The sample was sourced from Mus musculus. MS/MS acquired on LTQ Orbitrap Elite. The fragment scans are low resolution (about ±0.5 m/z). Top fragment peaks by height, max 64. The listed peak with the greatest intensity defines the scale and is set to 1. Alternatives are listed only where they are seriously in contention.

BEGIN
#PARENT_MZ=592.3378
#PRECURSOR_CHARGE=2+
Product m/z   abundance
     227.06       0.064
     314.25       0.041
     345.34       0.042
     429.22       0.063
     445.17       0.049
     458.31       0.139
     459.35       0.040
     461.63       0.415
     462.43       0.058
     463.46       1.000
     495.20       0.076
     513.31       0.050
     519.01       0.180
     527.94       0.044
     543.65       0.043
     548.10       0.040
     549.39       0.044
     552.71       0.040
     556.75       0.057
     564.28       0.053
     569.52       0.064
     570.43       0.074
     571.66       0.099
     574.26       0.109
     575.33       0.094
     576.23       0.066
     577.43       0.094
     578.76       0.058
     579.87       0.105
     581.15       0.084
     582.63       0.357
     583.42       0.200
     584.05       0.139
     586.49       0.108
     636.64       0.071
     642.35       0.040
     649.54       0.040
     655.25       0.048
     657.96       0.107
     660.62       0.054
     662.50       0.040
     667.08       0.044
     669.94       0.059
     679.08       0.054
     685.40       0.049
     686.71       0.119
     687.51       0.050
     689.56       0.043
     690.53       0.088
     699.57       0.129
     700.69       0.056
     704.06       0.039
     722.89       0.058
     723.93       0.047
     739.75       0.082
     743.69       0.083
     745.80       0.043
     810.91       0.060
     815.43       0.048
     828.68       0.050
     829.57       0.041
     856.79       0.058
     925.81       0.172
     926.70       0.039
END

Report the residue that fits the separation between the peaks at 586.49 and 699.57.
The spacing comes out at 113.08. That corresponds to leucine or isoleucine (L/I), residue mass 113.08.

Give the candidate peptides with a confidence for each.
1. [+42.0106]-SEPELKLVAR (prob. 99%)

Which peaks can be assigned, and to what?
y8^2 at 463.46 | y9-18^2 at 519.01 | y8 at 925.81 | y4 at 458.31 | y6 at 699.57 | y5 at 586.49 | y5-17 at 569.52 | y6 M+1 at 700.69 | y7 at 828.68 | y3 at 345.34 | y4 M+1 at 459.35 | y8 M+1 at 926.70

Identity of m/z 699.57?
The annotation at m/z 699.57 is y6, which stands for the last 6 residues (LKLVAR), charge 1+.

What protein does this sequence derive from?
Adenine phosphoribosyltransferase (Aprt, P08030), residues 2 to 11.